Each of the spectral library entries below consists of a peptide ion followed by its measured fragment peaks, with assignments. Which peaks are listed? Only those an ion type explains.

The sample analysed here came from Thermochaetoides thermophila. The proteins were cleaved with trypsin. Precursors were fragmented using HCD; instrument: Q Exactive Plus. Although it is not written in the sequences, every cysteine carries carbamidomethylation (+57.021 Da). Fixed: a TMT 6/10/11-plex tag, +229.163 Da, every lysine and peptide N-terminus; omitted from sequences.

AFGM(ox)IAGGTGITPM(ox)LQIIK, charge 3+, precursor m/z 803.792
120.081/16% = immonium F
230.170/52% = whole tag
245.095/41% = internal-PM(ox)
358.179/18% = internal-PM(ox)L
376.275/82% = y1
486.237/20% = internal-PM(ox)LQ
489.359/100% = y2
505.296/9% = b3
512.340/16% = y7-CH4SO++
544.340/36% = y7++
588.330/12% = b4-CH4SO
599.320/9% = internal-PM(ox)LQI
602.442/61% = y3
652.332/36% = b4
701.418/10% = b5-CH4SO
713.476/11% = y4-NH3
730.501/46% = y4
765.413/31% = b5
772.454/12% = b6-CH4SO
836.453/41% = b6
843.586/41% = y5
886.491/9% = b8-CH4SO
893.473/13% = b7
950.493/17% = b8
1023.675/64% = y7-CH4SO
1044.564/18% = b10-CH4SO
1051.540/16% = b9
1087.675/40% = y7
1108.562/37% = b10
1124.719/10% = y8-CH4SO
1157.645/14% = b11-CH4SO
1188.721/9% = y8
1189.719/10% = y8 isotope
1221.653/23% = b11
1258.701/22% = b12-CH4SO
1322.695/35% = b12
Certainty: almost certain

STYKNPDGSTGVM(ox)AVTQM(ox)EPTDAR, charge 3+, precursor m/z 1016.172
175.118/13% = y1
230.169/33% = whole tag
246.155/80% = y2
526.810/20% = b5++
559.282/47% = y5
632.848/100% = b7++
661.359/10% = b8++
704.876/21% = b9++
755.398/23% = b10++
783.910/30% = b11++
784.408/37% = b11++ isotope
833.443/44% = b12++
835.361/12% = y7
906.958/11% = b13++
907.461/17% = b13++ isotope
942.478/22% = b14++
994.834/49% = precursor-CH4SO+++
1000.464/27% = y9-CH4SO
1010.493/17% = precursor-NH3+++
1034.033/10% = b16-NH3++
1052.611/23% = b5
1064.458/21% = y9
1099.532/11% = y10-CH4SO
1317.602/16% = y12-CH4SO
Certainty: highly likely

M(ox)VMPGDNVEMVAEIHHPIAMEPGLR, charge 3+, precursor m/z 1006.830
110.071/16% = immonium H
175.118/5% = y1
230.170/4% = whole tag
275.124/6% = internal-HH
377.204/3% = b1
384.151/3% = internal-PGDN
412.275/3% = b2-CH4SO
425.250/4% = y4-NH3
442.276/22% = y4
476.274/5% = b2
543.315/11% = b3-CH4SO
551.793/4% = y10-H2O++
560.799/5% = y10++
607.313/21% = b3
612.261/7% = internal-PGDNVE
773.396/5% = y7
812.415/7% = b6-CH4SO
876.412/4% = b6
886.477/3% = y8
926.457/6% = b7-CH4SO
949.952/3% = b15++
950.457/4% = b15++ isotope
983.532/100% = y9
985.502/17% = precursor-CH4SO+++
990.452/7% = b7
1018.487/3% = b16++
1025.527/3% = b8-CH4SO
1089.519/4% = b8
1120.589/30% = y10
1154.568/6% = b9-CH4SO
1206.591/6% = y22++
1218.562/7% = b9
1257.645/18% = y11
1285.605/4% = b10-CH4SO
1349.599/3% = b10
1370.724/4% = y12
1499.773/3% = y13
1570.810/4% = y14
1584.751/5% = b13-CH4SO
1669.878/3% = y15
1697.837/4% = b14-CH4SO
Certainty: almost certain